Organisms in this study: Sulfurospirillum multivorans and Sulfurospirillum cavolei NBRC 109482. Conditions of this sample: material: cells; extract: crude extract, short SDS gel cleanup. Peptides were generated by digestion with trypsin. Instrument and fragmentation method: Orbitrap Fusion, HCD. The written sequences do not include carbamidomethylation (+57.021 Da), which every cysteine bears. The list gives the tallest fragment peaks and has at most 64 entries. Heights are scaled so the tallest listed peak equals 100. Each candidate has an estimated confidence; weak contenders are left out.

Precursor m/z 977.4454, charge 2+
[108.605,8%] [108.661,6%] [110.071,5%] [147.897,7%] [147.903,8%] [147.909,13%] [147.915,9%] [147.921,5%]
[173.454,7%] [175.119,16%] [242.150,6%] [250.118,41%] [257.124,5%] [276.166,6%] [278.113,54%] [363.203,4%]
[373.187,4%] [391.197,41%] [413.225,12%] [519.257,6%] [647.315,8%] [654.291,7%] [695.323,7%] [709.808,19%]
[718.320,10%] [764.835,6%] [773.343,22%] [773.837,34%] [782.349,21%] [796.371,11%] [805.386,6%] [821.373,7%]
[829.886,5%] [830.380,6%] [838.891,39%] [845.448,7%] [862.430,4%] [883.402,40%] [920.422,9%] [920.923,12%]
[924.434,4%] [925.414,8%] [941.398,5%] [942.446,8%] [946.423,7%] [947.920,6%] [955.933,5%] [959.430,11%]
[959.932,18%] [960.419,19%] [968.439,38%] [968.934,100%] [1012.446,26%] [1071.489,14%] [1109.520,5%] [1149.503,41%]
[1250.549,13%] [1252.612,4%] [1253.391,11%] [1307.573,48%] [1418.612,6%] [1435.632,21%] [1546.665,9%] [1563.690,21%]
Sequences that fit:
  NYIQQGTHESTH[+15.9949]EHTR [likely, 70%]
Neutral mass: 1952.876 Da
Ions assigned:
[108.605,8%][none] [108.661,6%][none] [110.071,5%][immonium H] [147.897,7%][none] [147.903,8%][none] [147.909,13%][none] [147.915,9%][none] [147.921,5%][none]
[173.454,7%][none] [175.119,16%][y1] [242.150,6%][int. IQ] [250.118,41%][a2] [257.124,5%][int. QQ] [276.166,6%][y2] [278.113,54%][b2] [363.203,4%][a3]
[373.187,4%][b3-18] [391.197,41%][b3] [413.225,12%][y3] [519.257,6%][b4] [647.315,8%][b5] [654.291,7%][y11^2] [695.323,7%][y5] [709.808,19%][y12-17^2]
[718.320,10%][y12^2] [764.835,6%][none] [773.343,22%][y13-18^2] [773.837,34%][y13-17^2] [782.349,21%][y13^2] [796.371,11%][y6] [805.386,6%][b7] [821.373,7%][none]
[829.886,5%][y14-18^2] [830.380,6%][y14-17^2] [838.891,39%][y14^2] [845.448,7%][none] [862.430,4%][none] [883.402,40%][y7] [920.422,9%][y15^2] [920.923,12%][y15^2 M+1]
[924.434,4%][b8-18] [925.414,8%][b8-17] [941.398,5%][none] [942.446,8%][b8] [946.423,7%][none] [947.920,6%][none] [955.933,5%][none] [959.430,11%][none]
[959.932,18%][none] [960.419,19%][none] [968.439,38%][prec-18^2] [968.934,100%][prec-17^2] [1012.446,26%][y8] [1071.489,14%][b9] [1109.520,5%][none] [1149.503,41%][y9]
[1250.549,13%][y10] [1252.612,4%][none] [1253.391,11%][none] [1307.573,48%][y11] [1418.612,6%][y12-17] [1435.632,21%][y12] [1546.665,9%][y13-17] [1563.690,21%][y13]